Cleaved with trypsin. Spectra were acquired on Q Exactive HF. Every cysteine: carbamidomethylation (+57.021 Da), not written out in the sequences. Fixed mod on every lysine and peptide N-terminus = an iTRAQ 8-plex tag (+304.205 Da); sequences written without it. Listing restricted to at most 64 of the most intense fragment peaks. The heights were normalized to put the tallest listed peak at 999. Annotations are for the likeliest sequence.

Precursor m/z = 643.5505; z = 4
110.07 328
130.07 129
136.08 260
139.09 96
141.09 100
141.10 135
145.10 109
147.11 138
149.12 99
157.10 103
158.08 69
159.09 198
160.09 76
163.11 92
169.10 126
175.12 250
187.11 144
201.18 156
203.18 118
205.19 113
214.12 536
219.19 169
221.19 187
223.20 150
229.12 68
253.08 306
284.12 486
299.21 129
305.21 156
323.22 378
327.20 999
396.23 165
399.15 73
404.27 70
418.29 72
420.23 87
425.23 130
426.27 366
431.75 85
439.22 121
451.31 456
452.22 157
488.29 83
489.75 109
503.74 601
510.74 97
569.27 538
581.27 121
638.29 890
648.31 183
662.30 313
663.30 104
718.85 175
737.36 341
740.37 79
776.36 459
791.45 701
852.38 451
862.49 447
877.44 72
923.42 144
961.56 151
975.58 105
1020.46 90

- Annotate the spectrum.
  175.12: y1+ +R, 452.22: y3+ +NY, 581.27: y4+ +E, 638.29: y5+ +G, 737.36: y6+ +V, 852.38: y7+ +D, 923.42: y8+ +A, 1020.46: y9+ +P, 510.74: y9++, 877.44: b6+, 439.22: b6++, 503.74: b7++ +E, 569.27: b8++ +M, 662.30: b9++ +W, 718.85: b10++ +L, 776.36: b11++ +D, 284.12: internal DPA, 399.15: internal DPAD, 110.07: immonium H, 136.08: immonium Y, 159.09: immonium W

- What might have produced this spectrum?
  YSAGGHEMWLDPADVGENYR [0.99]

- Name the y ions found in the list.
  y1, y3, y4, y5, y6, y7, y8 and y9.